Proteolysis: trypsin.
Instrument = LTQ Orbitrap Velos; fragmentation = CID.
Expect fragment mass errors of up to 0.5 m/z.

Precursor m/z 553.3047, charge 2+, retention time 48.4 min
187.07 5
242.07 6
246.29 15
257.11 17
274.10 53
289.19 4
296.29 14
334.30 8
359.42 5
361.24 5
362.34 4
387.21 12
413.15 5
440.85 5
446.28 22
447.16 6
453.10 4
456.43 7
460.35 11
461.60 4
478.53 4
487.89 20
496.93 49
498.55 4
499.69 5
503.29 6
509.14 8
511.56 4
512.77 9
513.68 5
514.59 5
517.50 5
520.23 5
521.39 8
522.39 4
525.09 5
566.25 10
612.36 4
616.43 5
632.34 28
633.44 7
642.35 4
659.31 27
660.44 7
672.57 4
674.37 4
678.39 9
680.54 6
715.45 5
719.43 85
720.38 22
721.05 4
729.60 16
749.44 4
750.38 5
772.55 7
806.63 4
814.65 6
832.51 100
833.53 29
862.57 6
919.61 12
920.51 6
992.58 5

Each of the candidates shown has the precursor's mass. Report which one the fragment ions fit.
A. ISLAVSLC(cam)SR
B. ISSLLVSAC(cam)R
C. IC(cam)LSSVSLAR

It's C: IC(cam)LSSVSLAR.

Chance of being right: 99%
Marked peaks: 246.29 (y2) | 446.28 (y4) | 632.34 (y6) | 719.43 (y7) | 832.51 (y8) | 992.58 (y9) | 496.93 (y9++) | 274.10 (b2) | 387.21 (b3) | 487.89 (y9-H2O++) | 257.11 (b2-NH3) | 642.35 (b6-H2O) | 447.16 (y4 13C) | 633.44 (y6 13C) | 720.38 (y7 13C) | 833.53 (y8 13C)